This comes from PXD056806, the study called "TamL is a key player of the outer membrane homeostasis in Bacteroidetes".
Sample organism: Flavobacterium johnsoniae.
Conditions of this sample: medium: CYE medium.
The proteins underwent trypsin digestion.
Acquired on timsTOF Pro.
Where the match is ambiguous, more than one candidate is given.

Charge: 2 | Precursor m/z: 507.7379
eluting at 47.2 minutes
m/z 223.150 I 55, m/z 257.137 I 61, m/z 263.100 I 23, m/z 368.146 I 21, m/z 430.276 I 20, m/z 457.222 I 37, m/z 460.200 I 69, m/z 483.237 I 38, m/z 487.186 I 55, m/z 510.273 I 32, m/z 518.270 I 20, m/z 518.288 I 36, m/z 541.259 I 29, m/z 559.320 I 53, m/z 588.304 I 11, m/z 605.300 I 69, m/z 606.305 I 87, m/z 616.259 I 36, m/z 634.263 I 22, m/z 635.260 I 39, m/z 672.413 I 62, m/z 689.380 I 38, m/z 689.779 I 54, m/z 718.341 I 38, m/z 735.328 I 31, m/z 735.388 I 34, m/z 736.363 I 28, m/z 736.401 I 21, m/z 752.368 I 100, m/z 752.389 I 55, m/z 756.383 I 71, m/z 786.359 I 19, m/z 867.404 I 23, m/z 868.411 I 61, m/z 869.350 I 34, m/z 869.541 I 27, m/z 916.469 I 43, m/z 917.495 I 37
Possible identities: {"FDFSHFSK": "high, 99%"}
Mods: none
Formula: C49H63N11O13
Theoretical neutral mass: 1013.4607 Da
Precursor mass error: +0.6 ppm
Bond coverage: 5 of 7
Protein match: Alanine--tRNA ligase (alaS, A5FIP9)
Location: 603-610
Observed mass: 1013.461 Da
Order not fixed by the main ion series: F6-K8
Peak annotations: [(752.368, "y6"), (605.300, "y5"), (263.100, "b2"), (867.404, "y7"), (634.263, "b5"), (518.270, "y4")]